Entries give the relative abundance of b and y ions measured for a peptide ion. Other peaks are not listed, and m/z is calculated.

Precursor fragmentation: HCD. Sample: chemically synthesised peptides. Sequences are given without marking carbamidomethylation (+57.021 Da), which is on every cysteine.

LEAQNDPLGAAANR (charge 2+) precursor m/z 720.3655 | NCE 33
175.119 [1099] [y1]
243.134 [3218] [b2]
289.162 [668] [y2]
314.171 [805] [b3]
360.199 [946] [y3]
385.219 [291] [y8(2+)]
431.236 [1555] [y4]
442.230 [268] [b4]
502.273 [734] [y5]
559.295 [3105] [y6]
672.379 [976] [y7]
769.432 [10000] [y8]
884.458 [1809] [y9]
998.501 [3171] [y10]
1126.560 [536] [y11]
1197.597 [1161] [y12]

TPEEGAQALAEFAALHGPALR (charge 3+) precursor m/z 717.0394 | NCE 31
175.119 [3076] [y1]
199.108 [4558] [b2]
325.690 [4065] [y6(2+)]
328.150 [3555] [b3]
382.232 [641] [y7(2+)]
417.751 [1035] [y8(2+)]
453.269 [1488] [y9(2+)]
456.293 [2832] [y4]
457.193 [3162] [b4]
513.314 [10000] [y5]
514.214 [576] [b5]
526.804 [1941] [y10(2+)]
585.251 [771] [b6]
591.325 [1315] [y11(2+)]
626.844 [2817] [y12(2+)]
650.373 [7798] [y6]
713.310 [1000] [b7]
718.904 [3948] [y14(2+)]
763.457 [3318] [y7]
782.933 [3057] [y15(2+)]
784.347 [2324] [b8]
818.452 [1825] [y16(2+)]
846.963 [5391] [y17(2+)]
897.431 [1737] [b9]
905.532 [2778] [y9]
911.484 [3750] [y18(2+)]
976.005 [2563] [y19(2+)]
1052.600 [1982] [y10]
1097.511 [1866] [b11]
1181.643 [2452] [y11]
1252.680 [2124] [y12]
1365.764 [851] [y13]

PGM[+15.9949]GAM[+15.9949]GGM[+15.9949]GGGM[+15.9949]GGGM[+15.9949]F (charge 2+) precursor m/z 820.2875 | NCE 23
155.081 [125] [b2]
302.117 [2385] [b3]
313.122 [7643] [y2]
359.138 [1181] [b4]
370.143 [4700] [y3]
427.165 [2729] [y4]
430.175 [4785] [b5]
484.186 [10000] [y5]
577.211 [8487] [b6]
631.221 [2929] [y6]
634.232 [1977] [b7]
688.243 [3952] [y7]
691.254 [2072] [b8]
745.264 [2671] [y8]
802.286 [9229] [y9]
838.289 [8686] [b9]
895.311 [2751] [b10]
949.321 [1410] [y10]
952.332 [3368] [b11]
1006.343 [1392] [y11]
1009.354 [2907] [b12]
1063.364 [4657] [y12]
1156.389 [8266] [b13]
1210.400 [2654] [y13]
1213.411 [3269] [b14]
1270.432 [3516] [b15]
1281.437 [392] [y14]
1327.453 [3620] [b16]
1338.458 [722] [y15]
1474.489 [271] [b17]

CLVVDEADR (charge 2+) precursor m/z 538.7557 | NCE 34
175.119 [9595] [y1]
274.122 [5752] [b2]
361.183 [1461] [y3]
373.190 [2371] [b3]
490.226 [4534] [y4]
605.253 [3738] [y5]
704.321 [8799] [y6]
803.389 [10000] [y7]

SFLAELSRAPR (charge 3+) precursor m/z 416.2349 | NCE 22
175.119 [18] [y1]
235.108 [1177] [b2]
272.172 [10] [y2]
293.675 [27] [y5(2+)]
343.209 [22] [y3]
348.192 [163] [b3]
350.217 [147] [y6(2+)]
414.738 [445] [y7(2+)]
419.229 [23] [b4]
450.257 [3262] [y8(2+)]
506.799 [10000] [y9(2+)]
580.333 [329] [y10(2+)]
586.342 [5] [y5]

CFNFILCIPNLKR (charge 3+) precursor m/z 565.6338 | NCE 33
175.119 [2209] [y1]
308.106 [986] [b2]
314.200 [1245] [y5(2+)]
370.742 [414] [y6(2+)]
422.149 [847] [b3]
507.300 [601] [y8(2+)]
530.341 [666] [y4]
569.218 [1886] [b4]
627.394 [10000] [y5]
682.302 [1064] [b5]
694.398 [1165] [y11(2+)]
740.478 [1592] [y6]
795.386 [429] [b6]
900.508 [2274] [y7]
1013.592 [2537] [y8]

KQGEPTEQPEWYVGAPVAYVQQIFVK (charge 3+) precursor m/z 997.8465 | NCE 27
147.113 [678] [y1]
197.128 [1074] [y3(2+)]
246.181 [467] [y2]
393.250 [1476] [y3]
443.225 [1306] [b4]
506.334 [506] [y4]
562.765 [304] [b10(2+)]
634.392 [564] [y5]
641.325 [124] [b6]
646.374 [6230] [y11(2+)]
655.804 [1824] [b11(2+)]
681.893 [731] [y12(2+)]
710.403 [117] [y13(2+)]
737.336 [3691] [b12(2+)]
759.938 [352] [y14(2+)]
762.451 [1316] [y6]
770.368 [815] [b7]
786.870 [1678] [b13(2+)]
815.381 [2056] [b14(2+)]
850.899 [2678] [b15(2+)]
861.519 [1353] [y7]
898.427 [2196] [b8]
899.426 [1039] [b16(2+)]
934.509 [157] [y16(2+)]
948.960 [216] [b17(2+)]
984.479 [321] [b18(2+)]
1024.583 [2642] [y8]
1047.557 [347] [y18(2+)]
1095.620 [2700] [y9]
1124.522 [1104] [b10]
1194.688 [651] [y10]
1243.603 [128] [b22(2+)]
1275.157 [108] [y22(2+)]
1291.741 [10000] [y11]
1310.601 [905] [b11]
1362.778 [600] [y12]
1419.799 [3679] [y13]
1473.664 [644] [b12]
1518.868 [822] [y14]
1572.733 [801] [b13]
1629.754 [406] [b14]
1681.931 [337] [y15]
1700.792 [1733] [b15]

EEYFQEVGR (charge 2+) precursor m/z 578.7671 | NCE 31
175.119 [896] [y1]
232.140 [3533] [y2]
259.092 [3865] [b2]
294.659 [237] [y5(2+)]
331.209 [3372] [y3]
368.193 [847] [y6(2+)]
422.156 [888] [b3]
449.725 [450] [y7(2+)]
460.251 [6328] [y4]
588.310 [10000] [y5]
697.283 [86] [b5]
735.378 [8804] [y6]
898.442 [7241] [y7]
1027.484 [395] [y8]

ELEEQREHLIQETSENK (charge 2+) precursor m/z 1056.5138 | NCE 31
261.156 [3296] [y2]
578.278 [3057] [y5]
707.321 [2245] [y6]
806.408 [1978] [y13(2+)]
835.379 [3237] [y7]
870.929 [1946] [y14(2+)]
948.463 [2695] [y8]
983.461 [10000] [b16(2+)]
1061.547 [2151] [y9]
1164.564 [3550] [b9]
1277.648 [6450] [b10]
1405.707 [2386] [b11]

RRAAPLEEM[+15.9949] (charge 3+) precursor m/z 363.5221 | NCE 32
157.108 [969] [b2(2+)]
166.053 [6831] [y1]
192.627 [884] [b3(2+)]
228.146 [5933] [b4(2+)]
276.672 [7910] [b5(2+)]
333.214 [9092] [b6(2+)]
384.247 [3818] [b3]
397.735 [10000] [b7(2+)]
455.284 [741] [b4]
462.257 [2019] [b8(2+)]
552.336 [1235] [b5]
665.421 [969] [b6]
794.463 [874] [b7]

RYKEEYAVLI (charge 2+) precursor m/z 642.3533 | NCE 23
132.102 [216] [y1]
245.186 [3804] [y2]
320.172 [154] [b2]
344.254 [349] [y3]
435.211 [186] [b6(2+)]
448.267 [245] [b3]
470.730 [1483] [b7(2+)]
520.264 [9102] [b8(2+)]
576.806 [10000] [b9(2+)]
577.309 [4873] [b4]
706.352 [468] [b5]
869.415 [486] [b6]
940.452 [1371] [b7]
1039.521 [4407] [b8]
1152.605 [439] [b9]

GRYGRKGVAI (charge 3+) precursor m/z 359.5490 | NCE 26
132.102 [2908] [y1]
203.139 [869] [y2]
214.130 [71] [b2]
295.662 [90] [b5(2+)]
359.709 [154] [b6(2+)]
388.220 [670] [b7(2+)]
432.259 [52] [y8(2+)]
437.754 [2913] [b8(2+)]
473.272 [10000] [b9(2+)]
590.316 [64] [b5]

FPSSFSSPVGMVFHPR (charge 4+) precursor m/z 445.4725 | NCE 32
175.119 [8486] [y1]
205.119 [1399] [y3(2+)]
245.128 [1345] [b2]
272.172 [7856] [y2]
278.653 [1440] [y4(2+)]
328.187 [2463] [y5(2+)]
332.160 [5303] [b3]
347.188 [900] [y9(3+)]
393.708 [828] [y6(2+)]
409.231 [5522] [y3]
419.193 [1560] [b4]
422.218 [4651] [y7(2+)]
471.753 [1807] [y8(2+)]
520.279 [789] [y9(2+)]
556.299 [10000] [y4]
655.367 [5415] [y5]
786.408 [2126] [y6]
843.429 [6953] [y7]
942.498 [1594] [y8]
1124.508 [1288] [b11]